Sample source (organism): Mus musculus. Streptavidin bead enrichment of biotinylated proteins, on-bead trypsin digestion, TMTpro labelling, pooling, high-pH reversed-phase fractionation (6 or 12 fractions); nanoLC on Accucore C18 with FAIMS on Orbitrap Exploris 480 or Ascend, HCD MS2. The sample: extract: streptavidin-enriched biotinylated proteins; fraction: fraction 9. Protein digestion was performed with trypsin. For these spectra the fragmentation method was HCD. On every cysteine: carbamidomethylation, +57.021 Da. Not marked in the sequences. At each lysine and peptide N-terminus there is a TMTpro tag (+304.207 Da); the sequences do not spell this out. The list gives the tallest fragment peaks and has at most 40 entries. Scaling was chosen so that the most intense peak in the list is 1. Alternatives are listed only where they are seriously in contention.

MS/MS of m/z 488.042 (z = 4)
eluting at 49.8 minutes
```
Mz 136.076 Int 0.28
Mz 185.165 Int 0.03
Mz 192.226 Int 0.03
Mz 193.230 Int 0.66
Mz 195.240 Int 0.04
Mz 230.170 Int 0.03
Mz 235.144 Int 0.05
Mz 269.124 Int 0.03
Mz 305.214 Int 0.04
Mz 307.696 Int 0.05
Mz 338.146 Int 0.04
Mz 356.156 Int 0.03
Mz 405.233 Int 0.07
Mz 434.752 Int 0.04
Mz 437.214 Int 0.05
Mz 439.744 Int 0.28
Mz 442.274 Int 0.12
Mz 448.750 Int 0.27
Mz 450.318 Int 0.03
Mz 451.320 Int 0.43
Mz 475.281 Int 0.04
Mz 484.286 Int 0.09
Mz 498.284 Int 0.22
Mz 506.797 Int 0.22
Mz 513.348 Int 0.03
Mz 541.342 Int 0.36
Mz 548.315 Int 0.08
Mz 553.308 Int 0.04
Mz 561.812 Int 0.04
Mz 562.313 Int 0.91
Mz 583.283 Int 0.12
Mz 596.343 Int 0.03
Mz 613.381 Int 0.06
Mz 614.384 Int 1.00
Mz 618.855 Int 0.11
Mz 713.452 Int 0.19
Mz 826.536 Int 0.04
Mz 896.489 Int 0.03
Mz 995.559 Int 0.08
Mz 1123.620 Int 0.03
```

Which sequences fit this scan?
HVPGGGSVQIVYK (0.99)

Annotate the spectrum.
[(136.08, "imm. Y"), (269.12, "PGGG internal"), (305.21, "cleaved tag"), (307.70, "y2(2+)"), (356.16, "PGGGS internal"), (405.23, "b6(2+)"), (439.74, "b7-H2O(2+)"), (442.27, "b1"), (448.75, "b7(2+)"), (451.32, "y1"), (498.28, "b8(2+)"), (513.35, "a2"), (541.34, "b2"), (553.31, "b9-H2O(2+)"), (562.31, "b9(2+)"), (614.38, "y2"), (618.86, "b10(2+)"), (713.45, "y3"), (826.54, "y4"), (896.49, "b7"), (995.56, "b8"), (1123.62, "b9")]